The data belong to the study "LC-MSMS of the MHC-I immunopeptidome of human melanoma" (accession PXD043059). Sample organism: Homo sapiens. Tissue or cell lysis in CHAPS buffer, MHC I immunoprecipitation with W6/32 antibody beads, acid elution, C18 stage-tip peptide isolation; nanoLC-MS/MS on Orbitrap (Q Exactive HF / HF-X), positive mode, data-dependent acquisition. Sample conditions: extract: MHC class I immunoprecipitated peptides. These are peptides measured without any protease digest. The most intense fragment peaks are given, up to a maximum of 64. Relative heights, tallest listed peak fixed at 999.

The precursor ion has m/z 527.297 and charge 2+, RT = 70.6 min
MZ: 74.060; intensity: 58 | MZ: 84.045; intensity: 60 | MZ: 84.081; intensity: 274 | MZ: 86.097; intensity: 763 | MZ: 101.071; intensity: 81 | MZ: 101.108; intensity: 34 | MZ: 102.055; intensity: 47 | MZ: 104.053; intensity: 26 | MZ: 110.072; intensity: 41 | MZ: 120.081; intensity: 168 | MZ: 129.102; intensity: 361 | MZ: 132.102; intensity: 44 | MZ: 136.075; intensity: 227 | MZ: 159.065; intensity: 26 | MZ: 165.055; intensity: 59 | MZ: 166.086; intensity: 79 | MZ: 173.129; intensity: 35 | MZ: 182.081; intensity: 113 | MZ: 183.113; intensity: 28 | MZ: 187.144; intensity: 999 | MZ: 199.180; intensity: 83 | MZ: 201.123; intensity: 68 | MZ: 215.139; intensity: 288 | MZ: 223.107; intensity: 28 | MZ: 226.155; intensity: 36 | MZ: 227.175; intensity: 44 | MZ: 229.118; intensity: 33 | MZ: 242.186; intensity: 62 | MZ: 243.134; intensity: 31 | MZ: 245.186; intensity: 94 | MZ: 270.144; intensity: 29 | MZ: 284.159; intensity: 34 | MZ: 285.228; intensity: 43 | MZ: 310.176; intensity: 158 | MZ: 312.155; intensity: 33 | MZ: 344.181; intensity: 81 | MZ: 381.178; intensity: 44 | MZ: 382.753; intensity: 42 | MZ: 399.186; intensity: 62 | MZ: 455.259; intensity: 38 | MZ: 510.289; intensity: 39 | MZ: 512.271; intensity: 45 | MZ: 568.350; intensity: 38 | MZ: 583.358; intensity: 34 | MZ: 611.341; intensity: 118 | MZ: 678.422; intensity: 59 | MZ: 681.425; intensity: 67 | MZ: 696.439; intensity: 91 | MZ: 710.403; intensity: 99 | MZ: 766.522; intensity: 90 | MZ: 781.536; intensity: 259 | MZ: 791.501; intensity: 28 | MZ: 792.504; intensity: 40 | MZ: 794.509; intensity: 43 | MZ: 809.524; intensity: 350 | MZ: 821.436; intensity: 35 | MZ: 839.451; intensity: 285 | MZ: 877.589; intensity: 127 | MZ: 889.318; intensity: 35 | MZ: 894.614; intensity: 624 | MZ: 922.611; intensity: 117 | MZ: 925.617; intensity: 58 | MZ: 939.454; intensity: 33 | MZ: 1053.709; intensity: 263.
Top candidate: TLEVTSLKY - 99%
Bond coverage: 6 of 8 | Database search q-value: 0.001 | Taxon: Homo sapiens | Precursor neutral mass: 1052.579 Da
Explained peaks: 74.060 (a1) | 84.045 (E-H2O immonium) | 84.081 (K-NH3 immonium) | 86.097 (L/I immonium) | 101.108 (K immonium) | 102.055 (E immonium) | 136.075 (Y immonium) | 173.129 (internal-VT-CO) | 182.081 (y1) | 183.113 (internal-VT-H2O) | 187.144 (a2) | 201.123 (internal-VT) | 215.139 (b2) | 229.118 (internal-EV) | 242.186 (internal-LK) | 243.134 (internal-LE) | 310.176 (y2) | 344.181 (b3) | 510.289 (y4) | 611.341 (y5) | 710.403 (y6) | 821.436 (y7-H2O) | 839.451 (y7)